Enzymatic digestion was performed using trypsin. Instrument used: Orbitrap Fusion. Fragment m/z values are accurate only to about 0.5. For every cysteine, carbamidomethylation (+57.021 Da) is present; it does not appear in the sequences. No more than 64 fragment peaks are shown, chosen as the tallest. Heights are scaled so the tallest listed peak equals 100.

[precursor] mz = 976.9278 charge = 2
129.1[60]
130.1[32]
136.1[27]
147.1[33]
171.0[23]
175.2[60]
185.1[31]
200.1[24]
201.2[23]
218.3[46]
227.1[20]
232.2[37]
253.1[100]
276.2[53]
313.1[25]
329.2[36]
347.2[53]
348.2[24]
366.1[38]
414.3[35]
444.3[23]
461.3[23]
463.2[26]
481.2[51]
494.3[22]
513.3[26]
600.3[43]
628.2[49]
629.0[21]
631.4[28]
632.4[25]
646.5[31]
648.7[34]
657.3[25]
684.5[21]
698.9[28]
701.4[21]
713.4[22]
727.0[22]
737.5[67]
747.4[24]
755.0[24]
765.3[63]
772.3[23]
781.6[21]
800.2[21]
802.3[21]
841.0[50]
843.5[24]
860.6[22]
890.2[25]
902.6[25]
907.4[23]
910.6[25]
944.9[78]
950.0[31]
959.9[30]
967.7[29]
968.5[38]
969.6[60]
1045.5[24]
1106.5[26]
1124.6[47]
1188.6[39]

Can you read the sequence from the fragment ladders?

The precursor at m/z 976.9278 with charge 2+ has a neutral mass of 1951.841 Da.

y ladder, starting at 19.018 for water plus a proton, read from the C-terminus:
y1 147.1: +128.1 = K/Q
y2 218.3: +71.2 = A
y3 347.2: +128.9 = E
y4 494.3: +147.1 = F
y5 657.3: +163.0 = Y
y6 772.3: +115.0 = D
y7 843.5: +71.2 = A
y(n) 1188.6: +345.1 = unidentified residues
Subtracting the last y ion from MH+: 764.2 = unidentified residues

The b-ion series, read from the N-terminus, with a start of 1.007 (one proton):
b2 253.1: +252.1 = a gap (could be D + H, in either order)
b3 366.1: +113.0 = L/I
b4 481.2: +115.1 = D
b5 628.2: +147.0 = F
b6 765.3: +137.1 = H

That gives <gap 252.1>LDFH<gap 345.1>ADYFEA(K/Q); these steps do not settle the rest. Mass does not tell L from I, so L stands for either.

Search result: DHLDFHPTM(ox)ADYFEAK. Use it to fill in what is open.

252.1 Da is DH, whose residues add up to 252.086.
345.1 Da is PTM(ox), whose residues add up to 345.136.
Its calculated mass is 1951.841 Da, and the precursor gives 1951.841.

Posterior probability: 0.99
Assigned peaks:
y1	147.1
y2	218.3
y3	347.2
y4	494.3
y5	657.3
y6	772.3
y7	843.5
y10	1188.6
b2	253.1
b3	366.1
b4	481.2
b5	628.2
b6	765.3
y1-18	129.1
y2-18	200.1
b4-18	463.2
b6-18	747.4
a5	600.3
imm. Y	136.1
b5 13C	629.0